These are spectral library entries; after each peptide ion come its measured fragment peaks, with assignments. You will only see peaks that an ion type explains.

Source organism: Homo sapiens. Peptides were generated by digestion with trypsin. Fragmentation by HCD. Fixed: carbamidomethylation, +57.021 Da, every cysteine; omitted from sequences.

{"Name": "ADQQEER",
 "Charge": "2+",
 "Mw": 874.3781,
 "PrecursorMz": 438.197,
 "mz": [84.045, 88.040, 101.072, 102.056, 112.087, 159.077, 175.120, 187.072, 286.154, 297.119, 304.163, 315.130, 336.159, 415.197, 433.206, 544.240, 561.265, 672.298],
 "i": [53, 27, 100, 21, 34, 64, 85, 69, 20, 16, 69, 13, 84, 13, 67, 21, 68, 55],
 "assignment": ["immonium E-H2O", "immonium D", "immonium Q", "immonium E", "immonium R-NH3", "a2", "y1", "b2", "y2-H2O", "b3-H2O", "y2", "b3", "y5-H2O 2+", "y3-H2O", "y3", "y4-NH3", "y4", "y5-NH3"]}
Certainty: almost certain, 99%

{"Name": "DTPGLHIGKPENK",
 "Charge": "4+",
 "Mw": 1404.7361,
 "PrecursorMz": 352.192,
 "mz": [102.056, 110.072, 129.103, 130.087, 147.113, 189.088, 217.083, 244.130, 261.156, 298.174, 308.173, 341.146, 364.877, 397.228, 405.226, 421.257, 461.760, 470.228, 487.252, 518.305, 546.816, 672.368, 785.454],
 "i": [7, 54, 100, 24, 41, 76, 27, 22, 29, 8, 39, 9, 9, 18, 31, 7, 16, 6, 48, 8, 17, 26, 10],
 "assignment": ["immonium E", "immonium H", "y1-H2O", "y1-NH3", "y1", "a2", "b2", "y4 2+", "y2", "y11 4+", "internal-GLH", "internal-PEN", "y10 3+", "y11 3+", "internal-PGLH", "internal-GLHI", "y8 2+", "y4-NH3", "y4", "y9 2+", "y10 2+", "y6", "y7"]}
Certainty: almost certain, 99%

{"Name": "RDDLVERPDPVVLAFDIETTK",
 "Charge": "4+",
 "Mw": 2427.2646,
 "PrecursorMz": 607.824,
 "mz": [197.129, 215.140, 225.124, 243.134, 248.162, 263.103, 349.208, 376.188, 387.162, 460.242, 478.250, 540.265, 548.774, 591.337, 597.299, 646.835, 688.352, 696.368, 706.364, 752.911, 788.429, 853.432, 919.477, 924.468, 1037.552],
 "i": [7, 24, 5, 25, 5, 7, 12, 5, 8, 5, 10, 6, 100, 18, 27, 72, 11, 84, 26, 31, 19, 38, 10, 27, 11],
 "assignment": ["internal-PV", "internal-IE-CO", "internal-IE-H2O", "internal-IE", "y2", "internal-FD", "y3", "internal-FDI", "b3", "y4-H2O", "y4", "b9-NH3 2+", "b9 2+", "y5", "b10 2+", "b11 2+", "y6-H2O", "b12 2+", "y6", "b13 2+", "b14 2+", "y7", "b16 2+", "y8", "y9"]}
Certainty: almost certain, 99%